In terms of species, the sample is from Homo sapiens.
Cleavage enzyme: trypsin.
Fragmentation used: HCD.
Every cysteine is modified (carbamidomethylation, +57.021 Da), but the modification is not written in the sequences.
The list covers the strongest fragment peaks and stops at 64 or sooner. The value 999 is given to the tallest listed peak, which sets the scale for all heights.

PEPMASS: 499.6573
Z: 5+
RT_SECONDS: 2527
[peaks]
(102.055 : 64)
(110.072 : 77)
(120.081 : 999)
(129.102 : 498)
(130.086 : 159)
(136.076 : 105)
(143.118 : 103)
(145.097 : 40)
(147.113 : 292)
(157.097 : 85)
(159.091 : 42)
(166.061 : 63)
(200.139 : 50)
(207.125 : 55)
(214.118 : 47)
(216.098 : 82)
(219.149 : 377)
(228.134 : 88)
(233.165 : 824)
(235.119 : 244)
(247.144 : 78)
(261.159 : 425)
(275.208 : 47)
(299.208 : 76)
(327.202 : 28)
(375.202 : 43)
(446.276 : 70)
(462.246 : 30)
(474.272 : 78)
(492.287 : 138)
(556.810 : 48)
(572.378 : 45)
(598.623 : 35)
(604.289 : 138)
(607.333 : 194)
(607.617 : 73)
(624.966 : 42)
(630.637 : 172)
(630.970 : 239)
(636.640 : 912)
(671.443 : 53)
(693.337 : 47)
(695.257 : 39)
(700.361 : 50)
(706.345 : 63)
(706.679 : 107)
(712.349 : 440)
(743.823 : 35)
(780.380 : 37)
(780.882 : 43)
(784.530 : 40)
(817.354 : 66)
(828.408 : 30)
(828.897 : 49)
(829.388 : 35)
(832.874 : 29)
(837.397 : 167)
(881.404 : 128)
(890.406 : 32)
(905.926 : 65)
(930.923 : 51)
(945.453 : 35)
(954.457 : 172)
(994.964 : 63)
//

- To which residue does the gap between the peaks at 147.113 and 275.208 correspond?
  Observed 128.095, residue mass 128.095, matched to lysine (K).

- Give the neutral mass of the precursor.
  2493.250 Da, from (m/z − 1.00728) × 5.

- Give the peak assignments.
  147.113 -> y1; 275.208 -> y2; 492.287 -> y7(2+); 556.810 -> y8(2+); 607.333 -> y9(2+); 700.361 -> y11(2+); 780.380 -> y12(2+); 837.397 -> y13(2+); 905.926 -> y14(2+); 604.289 -> y14(3+); 954.457 -> y15(2+); 636.640 -> y15(3+); 693.337 -> y17(3+); 712.349 -> y18(3+); 261.159 -> b2; 474.272 -> b5; 129.102 -> y1-H2O; 130.086 -> y1-NH3; 945.453 -> y15-H2O(2+); 233.165 -> a2; 446.276 -> a5; 157.097 -> internal VG; 207.125 -> internal PH-CO; 214.118 -> internal VGG; 219.149 -> internal FV-CO; 228.134 -> internal GGI; 235.119 -> internal PH; 247.144 -> internal FV; 327.202 -> internal VGGI; 462.246 -> internal IPHN; 695.257 -> internal PHNCGE; 102.055 -> imm. E; 110.072 -> imm. H; 120.081 -> imm. F; 136.076 -> imm. Y; 780.882 -> y12(2+) isotope

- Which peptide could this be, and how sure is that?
  IFVGGIPHNCGETELREYFKK 99%

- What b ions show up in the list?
  b2 and b5.

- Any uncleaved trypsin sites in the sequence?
  2 missed, following R16 and K20.

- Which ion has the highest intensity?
  m/z 120.081 is identified as imm. F, representing the immonium ion of phenylalanine.